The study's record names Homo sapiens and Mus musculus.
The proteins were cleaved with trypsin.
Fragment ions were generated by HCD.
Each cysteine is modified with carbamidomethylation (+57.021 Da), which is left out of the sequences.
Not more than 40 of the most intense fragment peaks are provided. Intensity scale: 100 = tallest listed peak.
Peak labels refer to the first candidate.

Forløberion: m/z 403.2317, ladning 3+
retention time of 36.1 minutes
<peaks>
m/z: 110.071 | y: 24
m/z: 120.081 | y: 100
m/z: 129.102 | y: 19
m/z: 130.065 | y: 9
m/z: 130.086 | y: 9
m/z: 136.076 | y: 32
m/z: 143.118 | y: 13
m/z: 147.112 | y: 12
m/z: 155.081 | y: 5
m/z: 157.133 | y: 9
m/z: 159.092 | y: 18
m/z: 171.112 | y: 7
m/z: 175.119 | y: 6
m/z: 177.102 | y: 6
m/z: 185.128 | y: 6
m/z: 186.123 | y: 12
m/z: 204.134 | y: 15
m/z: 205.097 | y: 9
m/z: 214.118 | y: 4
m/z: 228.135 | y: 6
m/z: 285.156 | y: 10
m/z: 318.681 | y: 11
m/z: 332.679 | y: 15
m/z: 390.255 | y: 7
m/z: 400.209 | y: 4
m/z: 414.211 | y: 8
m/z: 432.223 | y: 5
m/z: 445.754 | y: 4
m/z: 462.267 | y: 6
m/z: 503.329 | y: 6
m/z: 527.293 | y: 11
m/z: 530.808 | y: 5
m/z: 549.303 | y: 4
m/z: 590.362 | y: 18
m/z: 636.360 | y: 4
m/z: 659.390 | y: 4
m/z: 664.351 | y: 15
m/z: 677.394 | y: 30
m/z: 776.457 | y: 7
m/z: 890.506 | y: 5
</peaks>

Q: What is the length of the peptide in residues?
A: The peptide is 11 residues long.

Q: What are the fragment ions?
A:
120.081,immonium F
129.102,y(1)-H2O+
130.086,y(1)-NH3+
143.118,int GL-CO
147.112,y(1)+
171.112,int GL
177.102,a(2)+
186.123,int NV-CO
205.097,b(2)+
214.118,int NV
228.135,int LN
285.156,int GLN
414.211,b(4)-H2O+
432.223,b(4)+
445.754,y(8)++
503.329,y(4)+
530.808,y(10)++
590.362,y(5)+
677.394,y(6)+
776.457,y(7)+
890.506,y(8)+

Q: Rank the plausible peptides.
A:
  FGLNVSSISRK (prob. 0.99)

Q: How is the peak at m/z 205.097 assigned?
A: m/z 205.097 is assigned as b(2)+, that is, the first 2 residues (FG), charge 1+.

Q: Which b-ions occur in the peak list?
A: b2 and b4.

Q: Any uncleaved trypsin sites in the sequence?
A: After R10; 1 in total.